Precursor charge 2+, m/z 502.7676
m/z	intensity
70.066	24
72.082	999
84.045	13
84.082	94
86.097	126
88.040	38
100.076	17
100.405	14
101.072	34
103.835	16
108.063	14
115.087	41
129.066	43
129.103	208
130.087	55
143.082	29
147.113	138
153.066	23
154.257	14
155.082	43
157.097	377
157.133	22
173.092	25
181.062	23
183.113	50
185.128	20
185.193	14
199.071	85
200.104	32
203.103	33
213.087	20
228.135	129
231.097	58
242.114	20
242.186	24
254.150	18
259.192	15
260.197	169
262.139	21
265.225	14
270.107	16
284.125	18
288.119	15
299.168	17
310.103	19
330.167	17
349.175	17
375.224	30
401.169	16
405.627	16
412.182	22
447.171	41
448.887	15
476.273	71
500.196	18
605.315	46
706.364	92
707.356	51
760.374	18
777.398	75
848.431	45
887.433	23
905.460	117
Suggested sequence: VGAATETDLK 99%
Molecular formula: C42H73N11O17; Intensity explained: 83%; Bonds covered: 9 of 9; Species: Mycolicibacterium smegmatis; Measured neutral mass: 1003.521 Da
Assignments:
72.08  imm(V)
157.10  b2
129.10  a2
260.20  y2
147.11  y1
228.14  b3
86.10  imm(L/I)
905.46  y9
84.08  imm(K-NH3)
706.36  y6
777.40  y7
476.27  y4
231.10  TE internal
130.09  y1-NH3
605.32  y5
848.43  y8
129.07  GA internal
155.08  AT-H2O internal
447.17  TETD internal
115.09  AA-CO internal
88.04  imm(D)
101.07  GA-CO internal
203.10  TE-CO internal
200.10  GAA internal
375.22  y3
143.08  AA internal
173.09  AT internal
242.19  y2-H2O
213.09  TE-H2O internal
760.37  y7-NH3
299.17  b4
330.17  TDL internal
84.05  imm(E-H2O)

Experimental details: The biological source of the sample is Mycolicibacterium smegmatis MC2 155. The peptides come from proteins digested with trypsin. The experiment used Q Exactive as its mass spectrometer.